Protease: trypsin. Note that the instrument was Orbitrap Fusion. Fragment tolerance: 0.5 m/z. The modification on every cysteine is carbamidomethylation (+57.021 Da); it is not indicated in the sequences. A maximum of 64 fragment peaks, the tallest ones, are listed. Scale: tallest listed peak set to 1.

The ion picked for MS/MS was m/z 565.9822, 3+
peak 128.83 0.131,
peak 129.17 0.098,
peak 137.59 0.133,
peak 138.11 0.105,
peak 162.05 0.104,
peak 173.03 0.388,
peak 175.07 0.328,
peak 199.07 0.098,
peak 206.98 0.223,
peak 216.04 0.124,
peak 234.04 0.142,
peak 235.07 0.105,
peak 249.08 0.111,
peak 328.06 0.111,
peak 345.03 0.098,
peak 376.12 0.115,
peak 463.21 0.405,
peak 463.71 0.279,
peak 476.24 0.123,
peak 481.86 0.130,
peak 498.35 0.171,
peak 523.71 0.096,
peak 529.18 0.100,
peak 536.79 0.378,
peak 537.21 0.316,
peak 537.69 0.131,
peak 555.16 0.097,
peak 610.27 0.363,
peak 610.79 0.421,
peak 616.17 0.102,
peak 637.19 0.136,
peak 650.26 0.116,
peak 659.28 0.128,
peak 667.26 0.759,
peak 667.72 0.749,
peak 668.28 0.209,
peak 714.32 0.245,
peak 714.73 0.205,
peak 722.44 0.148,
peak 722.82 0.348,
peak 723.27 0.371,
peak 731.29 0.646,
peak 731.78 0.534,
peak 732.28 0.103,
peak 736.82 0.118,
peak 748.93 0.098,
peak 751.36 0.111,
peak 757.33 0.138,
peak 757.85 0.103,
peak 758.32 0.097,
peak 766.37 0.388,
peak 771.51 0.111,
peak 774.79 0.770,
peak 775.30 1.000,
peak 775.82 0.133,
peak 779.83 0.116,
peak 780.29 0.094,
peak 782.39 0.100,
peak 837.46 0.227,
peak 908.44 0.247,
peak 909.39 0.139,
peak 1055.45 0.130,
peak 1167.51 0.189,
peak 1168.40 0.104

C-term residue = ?
Arginine, written R.

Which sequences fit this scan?
FSQNFFASLRPIIR
How sure: near certain

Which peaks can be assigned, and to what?
y1 175.07
y4 498.35
y8^2 463.21
y9^2 536.79
y10^2 610.79
y11^2 667.26
y12^2 731.29
y13^2 775.30
b6 771.51
a2 206.98

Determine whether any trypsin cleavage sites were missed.
Zero.